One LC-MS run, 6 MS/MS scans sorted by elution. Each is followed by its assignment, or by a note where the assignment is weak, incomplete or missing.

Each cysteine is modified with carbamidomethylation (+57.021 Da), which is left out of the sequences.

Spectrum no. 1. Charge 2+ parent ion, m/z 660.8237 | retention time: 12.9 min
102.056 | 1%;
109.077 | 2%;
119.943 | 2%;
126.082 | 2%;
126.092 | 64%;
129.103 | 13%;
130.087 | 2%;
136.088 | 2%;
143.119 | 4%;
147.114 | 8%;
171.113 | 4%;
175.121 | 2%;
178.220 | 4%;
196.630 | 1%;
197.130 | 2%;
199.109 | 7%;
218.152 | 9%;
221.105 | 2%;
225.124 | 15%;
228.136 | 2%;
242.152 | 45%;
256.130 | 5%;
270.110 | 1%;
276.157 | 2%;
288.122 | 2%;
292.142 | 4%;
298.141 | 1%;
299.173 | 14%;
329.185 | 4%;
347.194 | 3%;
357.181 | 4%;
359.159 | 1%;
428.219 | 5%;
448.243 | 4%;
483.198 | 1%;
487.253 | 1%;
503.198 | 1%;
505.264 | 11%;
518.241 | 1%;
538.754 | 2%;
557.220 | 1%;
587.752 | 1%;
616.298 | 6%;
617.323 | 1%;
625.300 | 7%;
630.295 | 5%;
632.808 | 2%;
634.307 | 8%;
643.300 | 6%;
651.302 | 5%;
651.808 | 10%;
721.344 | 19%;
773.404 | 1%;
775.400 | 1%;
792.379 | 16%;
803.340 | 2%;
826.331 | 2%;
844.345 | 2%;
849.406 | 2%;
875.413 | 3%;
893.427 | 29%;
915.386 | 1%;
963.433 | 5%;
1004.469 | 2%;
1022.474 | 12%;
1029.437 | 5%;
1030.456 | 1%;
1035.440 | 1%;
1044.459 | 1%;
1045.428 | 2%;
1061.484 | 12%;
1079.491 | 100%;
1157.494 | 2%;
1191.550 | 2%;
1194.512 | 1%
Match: AK[Acetyl]GETASEGTEAK (0.50); else [Acetyl]-AKGETASEGTEAK (0.35)
Same sequence; the site is what is uncertain.
Neutral mass: 1319.633 Da
Interpreted peaks (first sequence): 1079.491 (y11); 126.092 (imm. K(ac)-17); 242.152 (b2); 893.427 (y9); 721.344 (y7); 792.379 (y8); 225.124 (b2-17); 299.173 (b3); 129.103 (y1-18); 1022.474 (y10); 1061.484 (y11-18); 505.264 (y5); 218.152 (y2); 634.307 (y6); 147.114 (y1); 625.300 (y12(2+)); 616.298 (y6-18); 428.219 (b4); 329.185 (y3-18); 292.142 (b6-17(2+)); 357.181 (int(K[Acetyl]GE)); 448.243 (y4); 143.119 (imm. K(ac)); 875.413 (y9-18); 347.194 (y3); 1157.494 (b12-17); 228.136 (int(K[Acetyl]G)); 1004.469 (y10-18); 130.087 (y1-17); 288.122 (int(GET)); 102.056 (imm. E); 270.110 (int(GET-18)); 359.159 (int(GETA)); 487.253 (y5-18)

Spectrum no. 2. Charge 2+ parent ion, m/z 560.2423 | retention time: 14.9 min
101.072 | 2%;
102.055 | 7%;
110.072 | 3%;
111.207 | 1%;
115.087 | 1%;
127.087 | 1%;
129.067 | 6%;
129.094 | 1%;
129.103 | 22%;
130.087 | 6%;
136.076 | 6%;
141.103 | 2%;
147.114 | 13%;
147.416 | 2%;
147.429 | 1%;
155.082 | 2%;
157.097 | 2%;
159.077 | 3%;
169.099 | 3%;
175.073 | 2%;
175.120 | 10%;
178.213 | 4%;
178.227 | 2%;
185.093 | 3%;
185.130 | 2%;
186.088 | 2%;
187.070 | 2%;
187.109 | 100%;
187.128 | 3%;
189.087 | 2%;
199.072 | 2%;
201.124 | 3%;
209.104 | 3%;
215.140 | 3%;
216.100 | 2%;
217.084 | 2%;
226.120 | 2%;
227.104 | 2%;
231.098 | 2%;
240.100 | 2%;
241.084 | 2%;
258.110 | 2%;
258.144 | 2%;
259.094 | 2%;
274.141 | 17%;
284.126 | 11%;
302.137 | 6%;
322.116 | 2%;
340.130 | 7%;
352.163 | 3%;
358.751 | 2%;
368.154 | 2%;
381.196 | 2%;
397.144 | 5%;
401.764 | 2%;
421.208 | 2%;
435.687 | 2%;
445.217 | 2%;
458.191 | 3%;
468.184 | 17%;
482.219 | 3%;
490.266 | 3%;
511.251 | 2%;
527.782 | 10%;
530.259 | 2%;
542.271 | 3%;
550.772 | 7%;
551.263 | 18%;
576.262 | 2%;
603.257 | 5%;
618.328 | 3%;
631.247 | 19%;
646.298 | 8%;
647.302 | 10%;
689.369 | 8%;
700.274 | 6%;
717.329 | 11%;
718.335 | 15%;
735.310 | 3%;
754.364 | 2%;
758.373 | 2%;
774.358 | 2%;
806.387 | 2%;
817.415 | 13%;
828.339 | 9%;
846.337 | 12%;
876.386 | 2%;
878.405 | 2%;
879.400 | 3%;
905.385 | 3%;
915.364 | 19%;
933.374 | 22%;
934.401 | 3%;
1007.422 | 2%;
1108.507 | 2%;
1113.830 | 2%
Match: SDHGAYSQSPA (0.99)
Mods: none; Elemental formula: C46H66N14O19; Neutral mass: 1118.470 Da
Interpreted peaks: 187.109 (y2); 933.374 (b9); 631.247 (b6); 915.364 (b9-18); 468.184 (b5); 274.141 (y3); 846.337 (b8); 828.339 (b8-18); 340.130 (b3); 700.274 (b7-18); 136.076 (imm. Y); 129.067 (int(GA)); 603.257 (a6); 397.144 (b4); 169.099 (y2-18); 185.093 (int(SP)); 110.072 (imm. H); 905.385 (a9); 458.191 (b9-18(2+)); 175.073 (a2); 101.072 (imm. Q); 157.097 (int(SP-28)); 216.100 (int(SQ)); 322.116 (b3-18)

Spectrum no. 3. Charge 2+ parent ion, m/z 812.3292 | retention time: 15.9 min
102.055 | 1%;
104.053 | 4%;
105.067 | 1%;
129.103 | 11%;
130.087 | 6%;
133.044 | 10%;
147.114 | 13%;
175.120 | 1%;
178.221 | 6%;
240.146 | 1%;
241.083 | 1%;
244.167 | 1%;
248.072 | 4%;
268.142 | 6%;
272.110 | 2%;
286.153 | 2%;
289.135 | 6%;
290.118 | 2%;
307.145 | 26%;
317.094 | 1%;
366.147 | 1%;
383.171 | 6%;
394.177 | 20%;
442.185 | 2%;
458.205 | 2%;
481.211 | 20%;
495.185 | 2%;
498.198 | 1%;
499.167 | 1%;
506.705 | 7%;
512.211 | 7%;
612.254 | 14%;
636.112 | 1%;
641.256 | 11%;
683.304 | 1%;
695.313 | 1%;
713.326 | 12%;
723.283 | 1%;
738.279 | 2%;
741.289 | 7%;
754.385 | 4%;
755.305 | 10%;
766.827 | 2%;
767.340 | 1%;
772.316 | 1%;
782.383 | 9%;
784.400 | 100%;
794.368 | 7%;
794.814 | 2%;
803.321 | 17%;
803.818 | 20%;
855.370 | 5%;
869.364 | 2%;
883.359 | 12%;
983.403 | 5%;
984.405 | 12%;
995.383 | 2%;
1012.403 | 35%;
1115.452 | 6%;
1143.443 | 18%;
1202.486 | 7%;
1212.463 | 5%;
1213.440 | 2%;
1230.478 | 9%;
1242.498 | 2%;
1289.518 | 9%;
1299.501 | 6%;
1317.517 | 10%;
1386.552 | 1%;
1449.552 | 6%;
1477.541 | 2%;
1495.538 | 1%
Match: ERD[Dehydrated]EENQEMSSCK (0.65); else ERDE[Dehydrated]ENQEMSSCK (0.10); else E[Dehydrated]RDEENQEMSSCK (0.05); else another sequence or form (0.20)
Same sequence; the site is what is uncertain.
Neutral mass: 1622.644 Da
Interpreted peaks (first sequence): 1012.403 (b8); 307.145 (y2); 394.177 (y3); 803.818 (p-17(2+)); 481.211 (y4); 1143.443 (b9); 803.321 (p-18(2+)); 612.254 (y5); 147.114 (y1); 883.359 (b7); 984.405 (a8); 641.256 (b5); 129.103 (y1-18); 755.305 (b6); 1317.517 (b11); 133.044 (imm. C(cam)); 1230.478 (b10); 1289.518 (a11); 741.289 (y6); 506.705 (b8(2+)); 1202.486 (a10); 512.211 (b4); 289.135 (y2-18); 130.087 (y1-17); 1299.501 (b11-18); 383.171 (b3); 1115.452 (a9); 1449.552 (a12); 268.142 (b2-18); 983.403 (y8); 855.370 (a7); 1212.463 (b10-18); 248.072 (int(SC)); 104.053 (imm. M); 995.383 (b8-17); 290.118 (y2-17); 442.185 (b7(2+)); 1477.541 (b12); 286.153 (b2); 1213.440 (b10-17); 495.185 (b4-17); 738.279 (b6-17); 869.364 (y7); 102.055 (a1); 723.283 (y6-18); 366.147 (b3-17); 498.198 (b8-17(2+))

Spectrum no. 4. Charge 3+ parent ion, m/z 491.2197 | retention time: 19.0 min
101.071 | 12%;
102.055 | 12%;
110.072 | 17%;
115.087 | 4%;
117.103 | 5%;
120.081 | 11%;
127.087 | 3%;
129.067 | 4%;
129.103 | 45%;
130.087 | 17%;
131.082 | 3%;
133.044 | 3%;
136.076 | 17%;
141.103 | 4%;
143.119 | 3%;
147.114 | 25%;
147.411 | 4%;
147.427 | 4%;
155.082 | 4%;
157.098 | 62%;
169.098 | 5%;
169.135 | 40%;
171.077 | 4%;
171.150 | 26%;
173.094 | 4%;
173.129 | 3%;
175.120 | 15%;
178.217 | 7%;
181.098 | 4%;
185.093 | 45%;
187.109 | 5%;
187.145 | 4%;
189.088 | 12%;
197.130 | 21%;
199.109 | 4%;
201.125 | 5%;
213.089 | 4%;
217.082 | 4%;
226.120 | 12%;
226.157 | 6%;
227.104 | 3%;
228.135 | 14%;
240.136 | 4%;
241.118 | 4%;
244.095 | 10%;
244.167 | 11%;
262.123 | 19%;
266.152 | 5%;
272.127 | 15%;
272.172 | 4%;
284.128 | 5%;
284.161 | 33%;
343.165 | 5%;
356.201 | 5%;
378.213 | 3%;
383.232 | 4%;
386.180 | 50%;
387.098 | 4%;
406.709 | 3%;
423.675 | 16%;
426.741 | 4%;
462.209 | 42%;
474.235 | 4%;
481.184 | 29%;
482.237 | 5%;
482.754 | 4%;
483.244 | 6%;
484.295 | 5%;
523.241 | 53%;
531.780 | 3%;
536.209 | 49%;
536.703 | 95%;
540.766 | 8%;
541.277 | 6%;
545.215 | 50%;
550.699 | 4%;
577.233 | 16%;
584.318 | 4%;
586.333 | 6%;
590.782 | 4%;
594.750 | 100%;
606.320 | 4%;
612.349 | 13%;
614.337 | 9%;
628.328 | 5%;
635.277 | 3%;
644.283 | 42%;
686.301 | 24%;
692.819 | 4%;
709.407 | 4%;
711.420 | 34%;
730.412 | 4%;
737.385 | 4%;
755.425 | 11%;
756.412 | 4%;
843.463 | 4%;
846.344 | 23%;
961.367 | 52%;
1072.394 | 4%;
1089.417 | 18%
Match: SPVVQDCYHGD[Dehydrated]GR (0.85); else another sequence or form (0.15)
Mods: dehydration on D11; Elemental formula: C61H90N20O21S; Neutral mass: 1470.637 Da
Interpreted peaks: 594.750 (y10(2+)); 536.703 (y9-17(2+)); 157.098 (a2); 523.241 (y5); 961.367 (y8); 545.215 (y9(2+)); 386.180 (y4); 536.209 (y9-18(2+)); 185.093 (b2); 644.283 (y11(2+)); 462.209 (y12(3+)); 169.135 (int(PV-28)); 284.161 (b3); 481.184 (y8(2+)); 686.301 (y6); 846.344 (y7); 197.130 (int(PV)); 262.123 (y5(2+)); 1089.417 (y9); 110.072 (imm. H); 136.076 (imm. Y); 423.675 (y7(2+)); 175.120 (y1); 228.135 (int(VQ)); 101.071 (imm. Q); 244.095 (int(QD)); 266.152 (b3-18); 343.165 (int(VQD)); 1072.394 (y9-17); 383.232 (b4); 692.819 (y12(2+)); 635.277 (y11-18(2+)); 133.044 (imm. C(cam))

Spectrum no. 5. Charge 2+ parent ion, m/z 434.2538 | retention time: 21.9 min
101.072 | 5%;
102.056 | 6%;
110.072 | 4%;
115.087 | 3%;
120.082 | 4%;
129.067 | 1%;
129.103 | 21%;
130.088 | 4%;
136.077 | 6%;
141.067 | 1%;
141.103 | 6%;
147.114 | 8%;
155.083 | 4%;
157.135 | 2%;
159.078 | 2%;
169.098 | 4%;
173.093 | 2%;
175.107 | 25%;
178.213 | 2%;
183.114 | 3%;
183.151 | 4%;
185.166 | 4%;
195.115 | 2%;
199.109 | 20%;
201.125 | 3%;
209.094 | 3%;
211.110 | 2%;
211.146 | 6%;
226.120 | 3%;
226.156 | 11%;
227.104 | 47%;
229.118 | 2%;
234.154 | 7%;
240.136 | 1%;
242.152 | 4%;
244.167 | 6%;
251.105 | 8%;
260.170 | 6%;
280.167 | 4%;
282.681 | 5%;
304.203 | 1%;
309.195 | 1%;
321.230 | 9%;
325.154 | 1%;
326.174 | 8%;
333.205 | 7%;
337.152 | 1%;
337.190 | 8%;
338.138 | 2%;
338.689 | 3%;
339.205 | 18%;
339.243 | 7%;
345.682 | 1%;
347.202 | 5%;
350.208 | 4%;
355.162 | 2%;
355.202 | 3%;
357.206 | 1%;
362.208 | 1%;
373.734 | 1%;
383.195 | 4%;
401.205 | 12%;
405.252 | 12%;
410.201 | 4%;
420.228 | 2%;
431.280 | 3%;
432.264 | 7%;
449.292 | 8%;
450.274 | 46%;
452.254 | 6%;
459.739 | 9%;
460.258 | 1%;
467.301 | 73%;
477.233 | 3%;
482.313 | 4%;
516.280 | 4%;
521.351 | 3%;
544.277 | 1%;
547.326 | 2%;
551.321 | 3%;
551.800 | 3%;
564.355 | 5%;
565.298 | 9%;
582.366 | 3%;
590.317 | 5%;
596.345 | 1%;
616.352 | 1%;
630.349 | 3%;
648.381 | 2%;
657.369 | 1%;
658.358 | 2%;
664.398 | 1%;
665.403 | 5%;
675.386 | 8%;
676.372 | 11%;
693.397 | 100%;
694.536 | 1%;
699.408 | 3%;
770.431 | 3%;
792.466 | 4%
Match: KPLQPEVG (0.99)
Mods: none; Elemental formula: C39H66N10O12; Neutral mass: 866.493 Da
Interpreted peaks: 693.397 (b6); 467.301 (b4); 227.104 (int(PE)); 450.274 (b4-17); 175.107 (y2); 199.109 (int(PE-28)); 339.205 (int(PLQ)); 401.205 (y4); 226.156 (b2); 676.372 (b6-17); 321.230 (b3-18); 565.298 (int(PLQPE)); 326.174 (int(PEV)); 675.386 (b6-18); 449.292 (b4-18); 339.243 (b3); 234.154 (b4(2+)); 211.146 (int(PL)); 102.056 (imm. E); 347.202 (b6(2+)); 564.355 (b5); 665.403 (a6); 282.681 (b5(2+)); 101.072 (imm. Q); 383.195 (y4-18); 792.466 (b7); 183.151 (int(PL-28)); 242.152 (int(LQ)); 226.120 (int(QP)); 201.125 (int(EV-28)); 209.094 (int(PE-18)); 338.689 (b6-17(2+)); 547.326 (b5-17); 211.110 (int(EV-18)); 355.162 (int(QPE)); 229.118 (int(EV)); 337.152 (int(QPE-18))

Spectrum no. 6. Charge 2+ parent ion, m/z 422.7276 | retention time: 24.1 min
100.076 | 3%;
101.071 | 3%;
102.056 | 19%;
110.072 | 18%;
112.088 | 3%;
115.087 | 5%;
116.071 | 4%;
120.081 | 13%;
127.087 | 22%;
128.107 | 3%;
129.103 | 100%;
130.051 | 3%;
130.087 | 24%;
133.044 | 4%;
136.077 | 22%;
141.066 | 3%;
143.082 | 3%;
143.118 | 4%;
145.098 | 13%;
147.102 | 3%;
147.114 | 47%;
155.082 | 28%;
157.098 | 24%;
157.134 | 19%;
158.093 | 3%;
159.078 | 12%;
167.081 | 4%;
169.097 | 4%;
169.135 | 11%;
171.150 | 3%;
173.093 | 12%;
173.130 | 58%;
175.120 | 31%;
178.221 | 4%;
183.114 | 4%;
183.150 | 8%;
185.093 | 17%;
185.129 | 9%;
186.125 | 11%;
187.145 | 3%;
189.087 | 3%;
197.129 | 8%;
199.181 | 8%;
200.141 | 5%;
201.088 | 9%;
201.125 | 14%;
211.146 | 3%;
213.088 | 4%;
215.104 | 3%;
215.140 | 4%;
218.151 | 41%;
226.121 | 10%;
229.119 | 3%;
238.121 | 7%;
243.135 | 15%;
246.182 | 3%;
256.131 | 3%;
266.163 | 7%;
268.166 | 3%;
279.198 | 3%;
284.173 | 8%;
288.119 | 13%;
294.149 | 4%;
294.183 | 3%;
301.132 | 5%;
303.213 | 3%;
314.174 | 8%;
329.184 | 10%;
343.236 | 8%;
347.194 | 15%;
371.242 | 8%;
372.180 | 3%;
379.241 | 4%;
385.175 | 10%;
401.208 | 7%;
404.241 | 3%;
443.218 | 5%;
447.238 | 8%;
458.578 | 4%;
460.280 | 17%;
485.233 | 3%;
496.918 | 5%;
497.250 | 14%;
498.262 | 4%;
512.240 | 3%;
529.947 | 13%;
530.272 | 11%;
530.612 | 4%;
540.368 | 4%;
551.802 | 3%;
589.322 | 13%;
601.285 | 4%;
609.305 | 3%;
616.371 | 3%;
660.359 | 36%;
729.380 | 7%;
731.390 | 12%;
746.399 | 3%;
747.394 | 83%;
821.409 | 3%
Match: PSAELEAK (0.99)
Mods: none; Elemental formula: C36H61N9O14; Neutral mass: 843.441 Da
Interpreted peaks: 129.103 (y1-18); 747.394 (y7); 147.114 (y1); 218.151 (y2); 660.359 (y6); 130.087 (y1-17); 157.098 (a2); 102.056 (imm. E); 460.280 (y4); 185.093 (b2); 347.194 (y3); 201.125 (y2-17); 589.322 (y5); 288.119 (int(SAE)); 385.175 (b4); 329.184 (y3-18); 314.174 (int(AEL)); 729.380 (y7-18); 238.121 (b3-18); 401.208 (int(SAEL)); 200.141 (y2-18); 443.218 (int(AELE)); 498.262 (b5); 167.081 (b2-18); 256.131 (b3); 372.180 (int(ELE))

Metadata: Experimental condition: run type: standard; material: synthetic tryptic peptide pool. The instrument was Orbitrap Fusion ETD, and the fragmentation method was HCD. Source: synthetic peptides.